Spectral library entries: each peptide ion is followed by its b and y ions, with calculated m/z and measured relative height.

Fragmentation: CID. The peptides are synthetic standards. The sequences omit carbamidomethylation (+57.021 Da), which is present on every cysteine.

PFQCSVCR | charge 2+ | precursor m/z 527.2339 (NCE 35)
[175.1190,8] <y1>
[245.1284,27] <b2>
[261.1287,1] <y4++>
[335.1496,22] <y2>
[341.1440,1] <y5++>
[373.1870,30] <b3>
[405.1733,9] <y6++>
[434.2180,13] <y3>
[478.7075,20] <y7++>
[521.2501,33] <y4>
[533.2177,3] <b4>
[620.2497,3] <b5>
[681.2807,74] <y5>
[719.3181,3] <b6>
[809.3393,100] <y6>
[879.3488,4] <b7>
[956.4077,23] <y7>

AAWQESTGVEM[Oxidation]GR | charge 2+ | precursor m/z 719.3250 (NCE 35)
[232.1404,5] <y2>
[329.1608,9] <b3>
[379.1758,10] <y3>
[383.1816,3] <y7++>
[457.2194,11] <b4>
[491.2189,1] <y9++>
[508.2184,46] <y4>
[555.2482,11] <y10++>
[586.2620,34] <b5>
[607.2868,11] <y5>
[648.2879,100] <y11++>
[664.3083,67] <y6>
[673.2940,19] <b6>
[683.8065,8] <y12++>
[765.3560,50] <y7>
[774.3417,21] <b7>
[831.3632,5] <b8>
[852.3880,68] <y8>
[930.4316,25] <b9>
[981.4306,54] <y9>
[1059.4741,10] <b10>
[1109.4891,23] <y10>
[1206.5095,8] <b11>
[1263.5310,2] <b12>
[1295.5685,1] <y11>

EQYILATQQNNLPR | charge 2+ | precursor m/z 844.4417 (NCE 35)
[258.1085,2] <b2>
[272.1717,61] <y2>
[385.2558,27] <y3>
[421.1718,11] <b3>
[499.2987,16] <y4>
[521.2755,1] <y9++>
[534.2559,16] <b4>
[577.8174,3] <y10++>
[613.3416,38] <y5>
[634.3595,5] <y11++>
[647.3399,22] <b5>
[715.8912,15] <y12++>
[718.3770,28] <b6>
[741.4002,52] <y6>
[779.9205,4] <y13++>
[819.4247,22] <b7>
[869.4588,50] <y7>
[947.4833,17] <b8>
[970.5065,98] <y8>
[1041.5436,99] <y9>
[1075.5419,19] <b9>
[1154.6277,78] <y10>
[1189.5848,11] <b10>
[1267.7117,17] <y11>
[1303.6277,26] <b11>
[1416.7118,100] <b12>
[1430.7750,8] <y12>
[1513.7645,4] <b13>

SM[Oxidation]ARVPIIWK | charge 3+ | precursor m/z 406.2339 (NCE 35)
[147.1128,9] <y1>
[167.0997,1] <y2++>
[223.6417,2] <y3++>
[231.6101,8] <b4++>
[235.0747,28] <b2>
[280.1837,2] <y4++>
[281.1443,16] <b5++>
[306.1118,2] <b3>
[328.7101,69] <y5++>
[329.6707,33] <b6++>
[333.1921,9] <y2>
[378.2444,18] <y6++>
[386.2127,25] <b7++>
[442.7548,4] <b8++>
[446.2762,36] <y3>
[456.2949,6] <y7++>
[462.2129,12] <b4>
[491.8135,100] <y8++>
[535.7944,5] <b9++>
[559.3602,17] <y4>
[561.2814,35] <b5>
[565.3312,21] <y9++>
[656.4130,28] <y5>
[658.3341,3] <b6>
[755.4814,1] <y6>
[771.4182,4] <b7>
[884.5023,2] <b8>

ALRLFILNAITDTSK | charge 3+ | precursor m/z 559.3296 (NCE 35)
[168.0999,1] <y3++>
[171.1184,1] <b3++>
[185.1284,2] <b2>
[225.6134,3] <y4++>
[234.1448,2] <y2>
[276.1372,1] <y5++>
[301.1947,1] <b5++>
[332.6792,6] <y6++>
[335.1925,5] <y3>
[341.2296,5] <b3>
[357.7367,7] <b6++>
[368.1978,5] <y7++>
[414.2787,19] <b7++>
[425.2193,15] <y8++>
[450.2195,27] <y4>
[454.3136,5] <b4>
[471.3002,22] <b8++>
[481.7613,19] <y9++>
[506.8188,59] <b9++>
[538.3033,25] <y10++>
[551.2672,100] <y5>
[563.3608,2] <b10++>
[601.3820,7] <b5>
[613.8846,18] <b11++>
[664.3512,63] <y6>
[668.3796,5] <y12++>
[671.3981,4] <b12++>
[714.4661,27] <b6>
[721.9219,10] <b13++>
[735.3883,18] <y7>
[746.4301,7] <y13++>
[765.4379,5] <b14++>
[827.5502,16] <b7>
[849.4312,21] <y8>
[941.5931,5] <b8>
[962.5153,2] <y9>
[1012.6302,10] <b9>
[1075.5994,1] <y10>
[1125.7142,1] <b10>

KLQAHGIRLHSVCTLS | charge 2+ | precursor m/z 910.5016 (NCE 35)
[320.1816,1] <y3>
[370.2449,1] <b3>
[441.2820,2] <b4>
[480.2122,3] <y4>
[509.3195,1] <b9++>
[577.8489,3] <b10++>
[578.3409,7] <b5>
[579.2807,2] <y5>
[593.3240,1] <y10++>
[621.3649,3] <b11++>
[635.3624,2] <b6>
[666.3127,1] <y6>
[670.8991,10] <b12++>
[690.3643,1] <y12++>
[748.4464,7] <b7>
[750.9144,9] <b13++>
[789.9121,6] <y14++>
[801.4383,13] <b14++>
[803.3716,8] <y7>
[846.4541,13] <y15++>
[857.9803,100] <b15++>
[904.5475,1] <b8>
[916.4557,1] <y8>
[1017.6316,8] <b9>
[1072.5568,7] <y9>
[1154.6906,14] <b10>
[1185.6409,3] <y10>
[1241.7225,1] <b11>
[1242.6624,14] <y11>
[1340.7910,6] <b12>
[1379.7212,8] <y12>
[1450.7583,6] <y13>
[1500.8217,1] <b13>
[1578.8169,1] <y14>
[1601.8693,1] <b14>
[1691.9010,1] <y15>
[1714.9534,1] <b15>

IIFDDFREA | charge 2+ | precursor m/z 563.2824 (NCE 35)
[219.0975,1] <y2>
[227.1754,24] <b2>
[319.1506,1] <y5++>
[374.2438,4] <b3>
[375.1987,4] <y3>
[450.1983,15] <y7++>
[454.2372,1] <b7++>
[489.2708,3] <b4>
[506.7404,3] <y8++>
[518.7585,7] <b8++>
[522.2671,7] <y4>
[604.2977,4] <b5>
[637.2940,8] <y5>
[751.3661,1] <b6>
[752.3210,16] <y6>
[899.3893,100] <y7>
[907.4672,3] <b7>
[1012.4734,2] <y8>
[1036.5098,1] <b8>

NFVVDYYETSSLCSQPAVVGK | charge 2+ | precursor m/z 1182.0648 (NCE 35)
[361.1870,4] <b3>
[402.2711,4] <y4>
[460.2554,3] <b4>
[473.3082,2] <y5>
[570.3610,100] <y6>
[573.3028,1] <y11++>
[575.2824,3] <b5>
[667.3427,1] <y13++>
[698.4196,7] <y7>
[738.3457,8] <b6>
[785.4516,32] <y8>
[813.3956,1] <y15++>
[901.4091,12] <b7>
[945.4822,91] <y9>
[952.4407,1] <y17++>
[1001.9750,3] <y18++>
[1030.4517,14] <b8>
[1058.5663,32] <y10>
[1125.0433,1] <y20++>
[1131.4993,18] <b9>
[1145.5983,54] <y11>
[1218.5314,13] <b10>
[1232.6304,41] <y12>
[1305.5634,6] <b11>
[1333.6780,38] <y13>
[1418.6475,11] <b12>
[1462.7206,30] <y14>
[1578.6781,19] <b13>
[1625.7839,24] <y15>
[1665.7101,9] <b14>
[1788.8473,9] <y16>
[1793.7687,73] <b15>
[1890.8214,1] <b16>
[1903.8743,12] <y17>
[1961.8585,7] <b17>

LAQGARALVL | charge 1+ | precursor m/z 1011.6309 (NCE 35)
[313.1870,1] <b3>
[344.2544,1] <y3>
[370.2085,1] <b4>
[441.2456,4] <b5>
[571.3926,2] <y5>
[597.3467,27] <b6>
[642.4297,2] <y6>
[668.3839,7] <b7>
[699.4512,5] <y7>
[781.4679,17] <b8>
[827.5098,3] <y8>
[880.5363,56] <b9>
[898.5469,100] <y9>

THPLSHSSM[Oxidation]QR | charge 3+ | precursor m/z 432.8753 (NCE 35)
[168.5870,1] <b3++>
[175.1190,1] <y1>
[225.1290,1] <b4++>
[225.6101,1] <y3++>
[239.1139,28] <b2>
[268.6450,1] <b5++>
[303.1775,1] <y2>
[312.6421,1] <y5++>
[336.1666,1] <b3>
[337.1745,12] <b6++>
[380.6905,3] <b7++>
[381.1716,3] <y6++>
[424.2065,3] <b8++>
[424.6876,3] <y7++>
[449.2507,1] <b4>
[450.2129,1] <y3>
[481.2296,1] <y8++>
[497.7242,5] <b9++>
[529.7560,100] <y9++>
[536.2827,1] <b5>
[537.2449,2] <y4>
[561.7535,1] <b10++>
[598.2855,1] <y10++>
[624.2770,3] <y5>
[673.3416,1] <b6>
[760.3737,1] <b7>
[848.3679,1] <y7>

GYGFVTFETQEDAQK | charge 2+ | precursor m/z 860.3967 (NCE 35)
[275.1714,2] <y2>
[278.1135,3] <b3>
[346.2085,4] <y3>
[410.1958,1] <y7++>
[425.1819,7] <b4>
[461.2354,11] <y4>
[524.2504,16] <b5>
[548.2513,1] <y9++>
[590.2780,15] <y5>
[598.7751,1] <y10++>
[625.2980,10] <b6>
[648.3093,2] <y11++>
[718.3366,13] <y6>
[721.8436,3] <y12++>
[750.3542,6] <y13++>
[772.3665,10] <b7>
[819.3843,32] <y7>
[831.8859,3] <y14++>
[901.4091,7] <b8>
[948.4269,46] <y8>
[1002.4567,6] <b9>
[1095.4952,47] <y9>
[1130.5153,8] <b10>
[1196.5430,100] <y10>
[1259.5579,8] <b11>
[1295.6113,32] <y11>
[1374.5848,8] <b12>
[1442.6798,2] <y12>
[1445.6219,5] <b13>
[1499.7013,1] <y13>
[1573.6805,7] <b14>